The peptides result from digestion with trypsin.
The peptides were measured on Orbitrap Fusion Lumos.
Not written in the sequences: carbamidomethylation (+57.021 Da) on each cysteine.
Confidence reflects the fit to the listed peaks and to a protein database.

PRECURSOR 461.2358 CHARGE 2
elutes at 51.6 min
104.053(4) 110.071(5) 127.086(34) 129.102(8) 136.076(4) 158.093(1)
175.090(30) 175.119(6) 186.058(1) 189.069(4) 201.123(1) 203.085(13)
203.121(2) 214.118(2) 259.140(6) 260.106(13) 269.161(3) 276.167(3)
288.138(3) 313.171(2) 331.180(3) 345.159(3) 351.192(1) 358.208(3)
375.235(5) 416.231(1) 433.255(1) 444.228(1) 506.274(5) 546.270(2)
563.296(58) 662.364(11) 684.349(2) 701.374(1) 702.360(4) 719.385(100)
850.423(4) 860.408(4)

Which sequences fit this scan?
AMGVGMVTR
Confidence in the match: 0.99

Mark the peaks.
m/z 104.053: immonium M
m/z 158.093: y1-NH3
m/z 175.090: a2
m/z 175.119: y1
m/z 189.069: int(MG)
m/z 201.123: int(VT)
m/z 203.085: b2
m/z 214.118: int(GVG)
m/z 259.140: y2-NH3
m/z 260.106: b3
m/z 276.167: y2
m/z 288.138: int(MGV)
m/z 345.159: int(MGVG)
m/z 351.192: y7-H2O++
m/z 358.208: y3-NH3
m/z 375.235: y3
m/z 506.274: y4
m/z 546.270: y5-NH3
m/z 563.296: y5
m/z 662.364: y6
m/z 701.374: y7-H2O
m/z 702.360: y7-NH3
m/z 719.385: y7
m/z 850.423: y8

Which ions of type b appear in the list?
b2 and b3.

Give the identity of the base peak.
m/z 719.385 corresponds to y7, i.e. the last 7 residues (GVGMVTR), charge 1+.

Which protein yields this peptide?
Fatty acid-binding protein, muscle (g.21236, A0A1B6H228, Cuerna arida), residues 5 to 13.